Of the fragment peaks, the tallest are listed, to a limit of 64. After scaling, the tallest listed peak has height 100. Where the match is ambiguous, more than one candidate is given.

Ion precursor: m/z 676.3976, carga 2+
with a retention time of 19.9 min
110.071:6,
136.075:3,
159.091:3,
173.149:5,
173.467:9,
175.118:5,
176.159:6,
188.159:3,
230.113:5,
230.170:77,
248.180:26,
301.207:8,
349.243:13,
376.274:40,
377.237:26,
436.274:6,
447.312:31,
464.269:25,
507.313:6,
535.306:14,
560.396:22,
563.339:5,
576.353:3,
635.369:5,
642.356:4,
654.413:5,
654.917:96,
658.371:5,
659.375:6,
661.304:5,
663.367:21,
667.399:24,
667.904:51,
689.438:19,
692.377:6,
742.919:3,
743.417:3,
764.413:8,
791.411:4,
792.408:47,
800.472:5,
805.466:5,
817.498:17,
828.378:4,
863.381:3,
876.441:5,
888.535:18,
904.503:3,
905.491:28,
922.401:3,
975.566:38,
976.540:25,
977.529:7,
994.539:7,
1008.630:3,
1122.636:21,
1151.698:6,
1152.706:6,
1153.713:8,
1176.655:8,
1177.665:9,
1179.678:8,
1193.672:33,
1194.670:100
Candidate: [+229.1629]-FSAQEIAK[+229.1629] - 90%
Mods: a TMT 6/10/11-plex tag on the N-terminus and a TMT 6/10/11-plex tag on K8
Matched intensity: 48%
Bond coverage: 7 of 7
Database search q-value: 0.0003
Measured neutral mass: 1350.781 Da
Residues whose order the peaks leave open: none
Peak annotations:
110.071:6 (?),
136.075:3 (?),
159.091:3 (?),
173.149:5 (?),
173.467:9 (?),
175.118:5 (?),
176.159:6 (?),
188.159:3 (?),
230.113:5 (?),
230.170:77 (tag ion),
248.180:26 (?),
301.207:8 (?),
349.243:13 (a1),
376.274:40 (y1),
377.237:26 (b1),
436.274:6 (a2),
447.312:31 (y2),
464.269:25 (b2),
507.313:6 (a3),
535.306:14 (b3),
560.396:22 (y3),
563.339:5 (?),
576.353:3 (?),
635.369:5 (a4),
642.356:4 (?),
654.413:5 (?),
654.917:96 (?),
658.371:5 (?),
659.375:6 (?),
661.304:5 (?),
663.367:21 (b4),
667.399:24 (parent-18^2),
667.904:51 (?),
689.438:19 (y4),
692.377:6 (?),
742.919:3 (?),
743.417:3 (?),
764.413:8 (a5),
791.411:4 (?),
792.408:47 (b5),
800.472:5 (y5-17),
805.466:5 (?),
817.498:17 (y5),
828.378:4 (?),
863.381:3 (?),
876.441:5 (?),
888.535:18 (y6),
904.503:3 (?),
905.491:28 (b6),
922.401:3 (?),
975.566:38 (y7),
976.540:25 (?),
977.529:7 (?),
994.539:7 (?),
1008.630:3 (?),
1122.636:21 (?),
1151.698:6 (?),
1152.706:6 (?),
1153.713:8 (?),
1176.655:8 (?),
1177.665:9 (?),
1179.678:8 (?),
1193.672:33 (?),
1194.670:100 (?)

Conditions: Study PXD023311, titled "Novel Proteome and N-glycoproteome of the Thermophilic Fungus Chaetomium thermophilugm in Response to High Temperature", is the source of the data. Origin (species): Thermochaetoides thermophila. Recorded for this sample: strain: CGMCC 3.17990; material: mycelium; medium: CCM medium; time: 3 days growth; temperature: 30, 50 and 55 °C mixed in one TMT set; fraction: 7. Proteolysis: trypsin. Acquired on Q Exactive Plus with HCD.